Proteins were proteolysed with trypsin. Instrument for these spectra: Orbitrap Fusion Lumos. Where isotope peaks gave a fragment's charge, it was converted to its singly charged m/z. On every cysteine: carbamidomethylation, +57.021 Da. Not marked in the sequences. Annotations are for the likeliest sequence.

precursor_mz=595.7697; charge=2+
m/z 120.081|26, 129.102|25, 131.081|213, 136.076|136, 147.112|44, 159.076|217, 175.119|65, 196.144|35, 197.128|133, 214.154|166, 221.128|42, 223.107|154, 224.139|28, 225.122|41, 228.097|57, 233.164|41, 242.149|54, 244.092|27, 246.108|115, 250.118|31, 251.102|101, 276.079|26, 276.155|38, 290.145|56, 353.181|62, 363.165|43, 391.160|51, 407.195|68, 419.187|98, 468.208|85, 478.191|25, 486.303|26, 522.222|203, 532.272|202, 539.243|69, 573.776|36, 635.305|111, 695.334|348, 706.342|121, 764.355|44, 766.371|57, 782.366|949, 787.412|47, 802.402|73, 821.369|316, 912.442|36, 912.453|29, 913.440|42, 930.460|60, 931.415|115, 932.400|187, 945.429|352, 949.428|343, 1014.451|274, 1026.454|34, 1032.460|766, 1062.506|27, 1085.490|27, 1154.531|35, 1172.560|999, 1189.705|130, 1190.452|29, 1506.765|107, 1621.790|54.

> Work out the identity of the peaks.
175.119: y1 +R; 290.145: y2 +D; 419.187: y3 +E; 532.272: y4 +L; 695.334: y5 +Y; 782.366: y6 +S; 945.429: y7 +Y; 1032.460: y8 +S; 159.076: b2 +SA; 246.108: b3 +S; 764.355: y6-H2O; 1014.451: y8-H2O; 1085.490: y9-H2O; 228.097: b3-H2O; 391.160: b4-H2O; 478.191: b5-H2O; 131.081: a2; 223.107: int. SY-CO; 251.102: int. SY; 136.076: imm(Y)

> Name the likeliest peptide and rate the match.
SASYSYLEDR (0.99)

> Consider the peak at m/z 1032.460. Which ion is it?
m/z 1032.460 is due to y8, that is, the last 8 residues (SYSYLEDR), charge 1+.

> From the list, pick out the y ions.
y1, y2, y3, y4, y5, y6, y7 and y8.